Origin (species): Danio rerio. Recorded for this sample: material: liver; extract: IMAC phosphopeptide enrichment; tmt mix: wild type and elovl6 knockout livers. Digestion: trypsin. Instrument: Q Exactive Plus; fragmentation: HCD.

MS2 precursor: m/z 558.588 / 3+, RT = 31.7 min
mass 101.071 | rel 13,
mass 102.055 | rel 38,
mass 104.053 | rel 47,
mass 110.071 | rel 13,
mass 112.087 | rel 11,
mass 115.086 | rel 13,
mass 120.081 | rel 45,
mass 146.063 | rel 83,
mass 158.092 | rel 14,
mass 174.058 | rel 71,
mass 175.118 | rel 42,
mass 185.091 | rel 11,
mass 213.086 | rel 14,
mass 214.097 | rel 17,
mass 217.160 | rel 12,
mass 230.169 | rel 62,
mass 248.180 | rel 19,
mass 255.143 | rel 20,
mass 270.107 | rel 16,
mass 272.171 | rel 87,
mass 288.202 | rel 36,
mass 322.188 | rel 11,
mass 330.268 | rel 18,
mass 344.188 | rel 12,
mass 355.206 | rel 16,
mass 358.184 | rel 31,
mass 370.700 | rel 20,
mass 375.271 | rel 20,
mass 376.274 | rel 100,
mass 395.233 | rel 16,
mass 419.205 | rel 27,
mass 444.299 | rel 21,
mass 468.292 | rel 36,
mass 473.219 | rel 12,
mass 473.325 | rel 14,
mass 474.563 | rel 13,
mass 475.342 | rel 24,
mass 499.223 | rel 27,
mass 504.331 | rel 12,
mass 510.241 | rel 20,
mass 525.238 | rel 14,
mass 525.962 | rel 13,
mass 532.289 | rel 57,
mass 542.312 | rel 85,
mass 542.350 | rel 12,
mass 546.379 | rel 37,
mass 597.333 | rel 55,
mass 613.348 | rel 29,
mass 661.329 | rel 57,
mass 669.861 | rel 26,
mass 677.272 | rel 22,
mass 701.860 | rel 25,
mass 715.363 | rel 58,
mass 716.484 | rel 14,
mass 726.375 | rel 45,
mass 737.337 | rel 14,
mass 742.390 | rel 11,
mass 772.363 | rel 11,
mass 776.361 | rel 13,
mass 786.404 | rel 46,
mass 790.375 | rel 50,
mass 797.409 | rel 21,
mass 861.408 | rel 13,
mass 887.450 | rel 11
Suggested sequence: [Acetyl]-MK[TMT6plex]S[Phospho]DAEELM[Oxidation]PR (almost certain, 99%)
Modifications: acetylation on the N-terminus, a TMT 6/10/11-plex tag on K2, phosphorylation on S3 and oxidation on M9; Theoretical neutral mass: 1672.7405 Da; Explained intensity: 55%; From protein: Gem-associated protein 2 (gemin2, A0A8M1N4X7); Protein positions: 1-11; Taxon: Danio rerio; Measured neutral mass: 1672.742 Da; Residues the ladder does not order: K2-D4
Annotated peaks: 175.118 y1; 272.171 y2; 419.205 y3; 532.289 y4; 661.329 y5; 790.375 y6; 861.408 y7; 174.058 b1; 158.092 y1-NH3; 255.143 y2-NH3; 355.206 y3-CH4SO; 468.292 y4-CH4SO; 597.333 y5-CH4SO; 726.375 y6-CH4SO; 772.363 y6-H2O; 797.409 y7-CH4SO; 701.860 y10-H3PO4 2+; 715.363 b4-H3PO4; 358.184 b4-H3PO4 2+; 786.404 b5-H3PO4; 146.063 a1; 102.055 E immonium; 104.053 M immonium; 112.087 R-NH3 immonium; 230.169 whole tag